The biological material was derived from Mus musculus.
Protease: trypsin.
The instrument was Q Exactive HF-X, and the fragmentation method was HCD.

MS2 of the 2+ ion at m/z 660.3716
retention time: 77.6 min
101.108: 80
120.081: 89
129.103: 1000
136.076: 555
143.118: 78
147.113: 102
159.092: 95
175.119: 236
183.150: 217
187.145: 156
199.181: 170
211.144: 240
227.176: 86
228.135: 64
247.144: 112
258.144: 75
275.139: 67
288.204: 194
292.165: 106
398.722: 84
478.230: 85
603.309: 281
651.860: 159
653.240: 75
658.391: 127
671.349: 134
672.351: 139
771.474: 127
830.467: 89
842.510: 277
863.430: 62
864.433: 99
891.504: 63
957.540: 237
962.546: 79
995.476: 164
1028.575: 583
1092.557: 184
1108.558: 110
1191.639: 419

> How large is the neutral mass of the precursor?
By the relation M = (m/z − 1.00728) × 2, M is 1318.729 Da.

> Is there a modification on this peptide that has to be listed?
No reportable modification.

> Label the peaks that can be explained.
[(1028.575, "y9"), (136.076, "imm(Y)"), (1191.639, "y10"), (842.510, "y7"), (957.540, "y8"), (175.119, "y1"), (288.204, "y2"), (199.181, "int(II-CO)"), (651.860, "parent-NH3++"), (771.474, "y6"), (658.391, "y5"), (292.165, "b2"), (227.176, "int(II)"), (478.230, "b4"), (101.108, "a1"), (275.139, "b5++")]

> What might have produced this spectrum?
1. KYADALQEIIR (very strong, 99%)